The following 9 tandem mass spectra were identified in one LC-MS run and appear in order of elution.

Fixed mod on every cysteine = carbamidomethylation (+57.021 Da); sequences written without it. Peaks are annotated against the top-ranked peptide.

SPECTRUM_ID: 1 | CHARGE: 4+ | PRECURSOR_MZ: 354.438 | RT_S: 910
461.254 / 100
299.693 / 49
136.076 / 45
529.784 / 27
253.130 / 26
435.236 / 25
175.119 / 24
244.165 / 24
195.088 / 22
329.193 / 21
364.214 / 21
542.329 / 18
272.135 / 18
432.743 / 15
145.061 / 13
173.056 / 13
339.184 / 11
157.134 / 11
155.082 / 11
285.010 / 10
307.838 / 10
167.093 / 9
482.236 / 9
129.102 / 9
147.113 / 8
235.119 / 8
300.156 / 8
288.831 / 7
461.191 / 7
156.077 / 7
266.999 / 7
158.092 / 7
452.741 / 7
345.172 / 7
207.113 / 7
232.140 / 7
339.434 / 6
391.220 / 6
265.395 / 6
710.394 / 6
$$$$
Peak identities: 175.119 is y1+, 232.140 is y2+, 329.193 is y3+, 299.693 is y5++, 364.214 is y6++, 432.743 is y7++, 288.831 is y7+++, 461.254 is y8++, 307.838 is y8+++, 529.784 is y9++, 265.395 is y9++++, 391.220 is y10+++, 173.056 is b1+, 158.092 is y1-NH3+, 710.394 is y6-NH3+, 452.741 is y8-NH3++, 145.061 is a1+, 155.082 is PG internal, 167.093 is HG-CO internal, 195.088 is HG internal, 461.191 is HGHE internal
Rank 1: [Carbamyl]-EALHGHELRPGR
Probability correct: 99%
Modified residues: carbamylation on the N-terminus; Bond coverage: 10 of 11

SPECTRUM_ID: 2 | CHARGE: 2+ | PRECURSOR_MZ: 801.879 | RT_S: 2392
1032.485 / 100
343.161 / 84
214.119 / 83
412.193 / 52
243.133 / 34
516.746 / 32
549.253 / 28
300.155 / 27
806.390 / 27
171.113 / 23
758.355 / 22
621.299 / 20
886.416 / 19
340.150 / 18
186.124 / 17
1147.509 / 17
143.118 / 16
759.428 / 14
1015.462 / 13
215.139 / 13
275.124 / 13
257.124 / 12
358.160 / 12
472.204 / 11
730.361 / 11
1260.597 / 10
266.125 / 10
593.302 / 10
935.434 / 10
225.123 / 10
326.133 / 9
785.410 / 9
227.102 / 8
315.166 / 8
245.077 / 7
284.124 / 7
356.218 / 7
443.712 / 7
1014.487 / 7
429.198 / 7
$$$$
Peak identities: 412.193 is y3+, 549.253 is y4+, 806.390 is y7+, 935.434 is y8+, 1032.485 is y9+, 516.746 is y9++, 1147.509 is y10+, 1260.597 is y11+, 214.119 is b2+, 343.161 is b3+, 257.124 is y2-H2O+, 1015.462 is y9-NH3+, 186.124 is a2+, 315.166 is a3+, 215.139 is LE-CO internal, 225.123 is LE-H2O internal, 227.102 is PE internal, 243.133 is LE internal, 266.125 is HQ internal, 275.124 is HH internal, 284.124 is PEG internal, 340.150 is ELD-H2O internal, 356.218 is LEL internal, 358.160 is ELD internal, 621.299 is PEGSLH internal
Rank 1: [Carbamyl]-GLELDPEGSLHHQQ
Probability correct: 99%
Modified residues: carbamylation on the N-terminus; Bond coverage: 8 of 13

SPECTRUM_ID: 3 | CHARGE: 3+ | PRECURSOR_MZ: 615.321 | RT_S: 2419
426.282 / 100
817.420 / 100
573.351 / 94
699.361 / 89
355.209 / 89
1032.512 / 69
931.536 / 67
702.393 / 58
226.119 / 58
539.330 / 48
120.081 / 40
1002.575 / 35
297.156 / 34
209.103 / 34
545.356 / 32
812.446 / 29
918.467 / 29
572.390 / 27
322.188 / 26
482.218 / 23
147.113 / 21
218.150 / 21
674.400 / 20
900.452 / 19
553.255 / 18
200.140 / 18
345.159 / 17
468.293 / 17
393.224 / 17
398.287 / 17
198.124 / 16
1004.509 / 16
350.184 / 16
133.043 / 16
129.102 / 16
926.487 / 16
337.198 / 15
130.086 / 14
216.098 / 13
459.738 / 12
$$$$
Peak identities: 147.113 is y1+, 218.150 is y2+, 355.209 is y3+, 468.293 is y4+, 539.330 is y5+, 699.361 is y6+, 350.184 is y6++, 812.446 is y7+, 926.487 is y8+, 918.467 is b8+, 130.086 is y1-NH3+, 200.140 is y2-H2O+, 337.198 is y3-H2O+, 900.452 is b8-H2O+, 129.102 is a1+, 209.103 is HA internal, 216.098 is TN internal, 322.188 is AIH internal, 345.159 is LCA internal, 393.224 is AIHA internal, 482.218 is CAIH internal, 120.081 is imm. F, 133.043 is imm. C(cam)
Rank 1: [Carbamyl]-LVGLFEDTNLCAIHAK
Probability correct: 90%
Modified residues: carbamylation on the N-terminus; Bond coverage: 8 of 15

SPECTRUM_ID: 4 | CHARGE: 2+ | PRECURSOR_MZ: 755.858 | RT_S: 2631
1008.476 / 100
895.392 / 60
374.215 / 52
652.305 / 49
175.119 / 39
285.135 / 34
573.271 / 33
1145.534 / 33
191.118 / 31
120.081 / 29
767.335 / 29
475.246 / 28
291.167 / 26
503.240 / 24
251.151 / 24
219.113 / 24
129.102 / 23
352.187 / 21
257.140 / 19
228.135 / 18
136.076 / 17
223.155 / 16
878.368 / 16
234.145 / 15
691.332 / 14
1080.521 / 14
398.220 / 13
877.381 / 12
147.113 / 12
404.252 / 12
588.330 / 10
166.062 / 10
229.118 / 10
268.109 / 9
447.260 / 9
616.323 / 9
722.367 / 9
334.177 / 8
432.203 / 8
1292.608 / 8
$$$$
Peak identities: 175.119 is y1+, 374.215 is y3+, 652.305 is y5+, 767.335 is y6+, 895.392 is y7+, 1008.476 is y8+, 1145.534 is y9+, 573.271 is y9++, 1292.608 is y10+, 219.113 is b2+, 503.240 is b4+, 616.323 is b5+, 877.381 is y7-H2O+, 878.368 is y7-NH3+, 191.118 is a2+, 475.246 is a4+, 588.330 is a5+, 223.155 is HL-CO internal, 251.151 is HL internal, 257.140 is FH-CO internal, 285.135 is FH internal, 398.220 is FHL internal, 432.203 is FFH internal, 120.081 is imm. F, 136.076 is imm. Y
Rank 1: AFFHLQDYDQAR
Probability correct: 99%
Modified residues: none; Bond coverage: 8 of 11

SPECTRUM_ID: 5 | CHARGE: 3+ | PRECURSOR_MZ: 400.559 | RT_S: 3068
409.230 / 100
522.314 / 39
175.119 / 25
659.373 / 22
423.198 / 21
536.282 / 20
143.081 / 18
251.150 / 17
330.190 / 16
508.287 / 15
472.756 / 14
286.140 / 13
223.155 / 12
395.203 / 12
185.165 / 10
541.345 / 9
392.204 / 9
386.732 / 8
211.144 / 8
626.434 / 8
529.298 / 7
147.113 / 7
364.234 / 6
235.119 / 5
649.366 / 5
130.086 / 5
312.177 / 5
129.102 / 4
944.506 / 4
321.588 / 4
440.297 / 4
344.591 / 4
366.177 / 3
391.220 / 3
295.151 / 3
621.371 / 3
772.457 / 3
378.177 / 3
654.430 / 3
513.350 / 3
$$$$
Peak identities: 175.119 is y1+, 312.177 is y2+, 409.230 is y3+, 522.314 is y4+, 659.373 is y5+, 330.190 is y5++, 772.457 is y6+, 386.732 is y6++, 944.506 is y8+, 472.756 is y8++, 529.298 is y9++, 143.081 is b1+, 295.151 is y2-NH3+, 391.220 is y3-H2O+, 392.204 is y3-NH3+, 211.144 is IP internal, 223.155 is LH-CO internal, 235.119 is PH internal, 251.150 is LH internal, 286.140 is LGD internal, 364.234 is LHI internal, 366.177 is DLH internal, 423.198 is GDLH internal
Rank 1: [Carbamyl]-VLGDLHIPHR
Probability correct: 99%
Modified residues: carbamylation on the N-terminus; Bond coverage: 8 of 9

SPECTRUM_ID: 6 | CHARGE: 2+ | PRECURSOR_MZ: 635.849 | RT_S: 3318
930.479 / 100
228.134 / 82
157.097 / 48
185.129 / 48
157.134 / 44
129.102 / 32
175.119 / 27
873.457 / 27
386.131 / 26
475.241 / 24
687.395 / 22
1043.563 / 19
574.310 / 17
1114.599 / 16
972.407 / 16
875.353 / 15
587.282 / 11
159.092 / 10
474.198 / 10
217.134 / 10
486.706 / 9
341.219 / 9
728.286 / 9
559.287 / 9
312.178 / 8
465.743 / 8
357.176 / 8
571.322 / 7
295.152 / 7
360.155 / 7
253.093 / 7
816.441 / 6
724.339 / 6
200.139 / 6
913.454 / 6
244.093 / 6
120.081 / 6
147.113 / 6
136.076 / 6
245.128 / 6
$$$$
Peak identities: 175.119 is y1+, 312.178 is y2+, 475.241 is y3+, 574.310 is y4+, 687.395 is y5+, 816.441 is y6+, 873.457 is y7+, 930.479 is y8+, 465.743 is y8++, 1043.563 is y9+, 1114.599 is y10+, 157.097 is b1+, 228.134 is b2+, 341.219 is b3+, 295.152 is y2-NH3+, 913.454 is y8-NH3+, 129.102 is a1+, 200.139 is a2+, 157.134 is AL-CO internal, 185.129 is AL internal, 244.093 is GGE internal, 357.176 is LGGE internal, 136.076 is imm. Y
Rank 1: [Carbamyl]-LALGGELVYHR
Probability correct: 99%
Modified residues: carbamylation on the N-terminus; Bond coverage: 10 of 10

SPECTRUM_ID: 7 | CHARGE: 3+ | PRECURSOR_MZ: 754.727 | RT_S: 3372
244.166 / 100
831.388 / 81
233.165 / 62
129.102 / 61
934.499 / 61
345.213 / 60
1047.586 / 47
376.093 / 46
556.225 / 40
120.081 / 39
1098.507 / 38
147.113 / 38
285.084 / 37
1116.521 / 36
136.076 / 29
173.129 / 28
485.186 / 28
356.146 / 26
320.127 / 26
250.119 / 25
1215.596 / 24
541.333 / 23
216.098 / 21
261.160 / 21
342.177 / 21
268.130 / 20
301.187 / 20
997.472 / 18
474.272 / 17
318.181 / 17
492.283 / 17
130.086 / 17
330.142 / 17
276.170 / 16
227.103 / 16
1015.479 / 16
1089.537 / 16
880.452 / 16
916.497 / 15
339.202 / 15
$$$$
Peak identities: 147.113 is y1+, 244.166 is y2+, 345.213 is y3+, 492.283 is y4+, 934.499 is y8+, 1047.586 is y9+, 276.170 is b2+, 831.388 is b7+, 1015.479 is b9+, 1116.521 is b10+, 1215.596 is b11+, 129.102 is y1-H2O+, 130.086 is y1-NH3+, 474.272 is y4-H2O+, 916.497 is y8-H2O+, 997.472 is b9-H2O+, 1098.507 is b10-H2O+, 216.098 is SQ internal, 227.103 is PE internal, 233.165 is LF-CO internal, 261.160 is LF internal, 330.142 is SQN internal, 356.146 is PEE internal, 485.186 is PEEE internal, 556.225 is PEEEA internal, 120.081 is imm. F
Rank 1: KFPEEEAPSTVLSQNLFTPK
Probability correct: 99%
Modified residues: none; Bond coverage: 10 of 19

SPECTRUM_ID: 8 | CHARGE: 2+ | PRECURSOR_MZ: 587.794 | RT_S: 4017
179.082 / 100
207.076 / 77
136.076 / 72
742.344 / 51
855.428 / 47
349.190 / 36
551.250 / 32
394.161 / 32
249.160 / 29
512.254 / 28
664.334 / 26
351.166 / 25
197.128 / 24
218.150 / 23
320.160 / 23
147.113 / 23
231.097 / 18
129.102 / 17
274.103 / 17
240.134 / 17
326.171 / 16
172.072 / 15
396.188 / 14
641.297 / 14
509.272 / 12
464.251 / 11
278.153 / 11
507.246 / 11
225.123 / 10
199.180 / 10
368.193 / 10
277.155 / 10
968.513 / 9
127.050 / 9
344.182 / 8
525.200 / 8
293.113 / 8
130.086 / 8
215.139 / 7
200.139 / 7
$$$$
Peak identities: 147.113 is y1+, 218.150 is y2+, 349.190 is y3+, 512.254 is y4+, 641.297 is y5+, 742.344 is y6+, 855.428 is y7+, 968.513 is y8+, 207.076 is b1+, 320.160 is b2+, 129.102 is y1-H2O+, 130.086 is y1-NH3+, 200.139 is y2-H2O+, 179.082 is a1+, 197.128 is IT-H2O internal, 215.139 is IT internal, 231.097 is TE internal, 293.113 is EY internal, 326.171 is ITE-H2O internal, 344.182 is ITE internal, 394.161 is TEY internal, 507.246 is ITEY internal, 525.200 is TEYM internal, 136.076 is imm. Y
Rank 1: [Carbamyl]-YIITEYMAK
Probability correct: 99%
Modified residues: carbamylation on the N-terminus; Bond coverage: 8 of 8

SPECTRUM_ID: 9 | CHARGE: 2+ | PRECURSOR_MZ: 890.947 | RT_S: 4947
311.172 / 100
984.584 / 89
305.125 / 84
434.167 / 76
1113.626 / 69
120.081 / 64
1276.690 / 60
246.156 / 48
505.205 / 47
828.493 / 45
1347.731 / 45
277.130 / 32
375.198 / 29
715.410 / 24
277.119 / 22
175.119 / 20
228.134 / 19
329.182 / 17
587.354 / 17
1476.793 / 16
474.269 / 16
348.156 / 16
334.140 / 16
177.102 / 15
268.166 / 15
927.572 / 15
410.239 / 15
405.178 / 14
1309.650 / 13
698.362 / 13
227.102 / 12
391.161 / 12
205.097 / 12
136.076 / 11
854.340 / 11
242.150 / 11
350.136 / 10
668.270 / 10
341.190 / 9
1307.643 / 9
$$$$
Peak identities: 175.119 is y1+, 246.156 is y2+, 375.198 is y3+, 474.269 is y4+, 587.354 is y5+, 715.410 is y6+, 828.493 is y7+, 984.584 is y9+, 1113.626 is y10+, 1276.690 is y11+, 1347.731 is y12+, 305.125 is b3+, 434.167 is b4+, 505.205 is b5+, 668.270 is b6+, 854.340 is b8+, 277.130 is a3+, 177.102 is GF-CO internal, 205.097 is GF internal, 242.150 is LQ internal, 277.119 is FE internal, 334.140 is GFE internal, 348.156 is FEA internal, 350.136 is YEG internal, 405.178 is GFEA internal, 120.081 is imm. F, 136.076 is imm. Y
Rank 1: [Carbamyl]-GGFEAYEGVLQLVEAR
Probability correct: 99%
Modified residues: carbamylation on the N-terminus; Bond coverage: 13 of 15

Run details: The specimen is from Homo sapiens. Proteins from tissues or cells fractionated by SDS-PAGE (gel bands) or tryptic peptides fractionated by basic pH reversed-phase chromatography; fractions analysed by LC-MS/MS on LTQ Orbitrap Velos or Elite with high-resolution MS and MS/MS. The fragmentation method was HCD.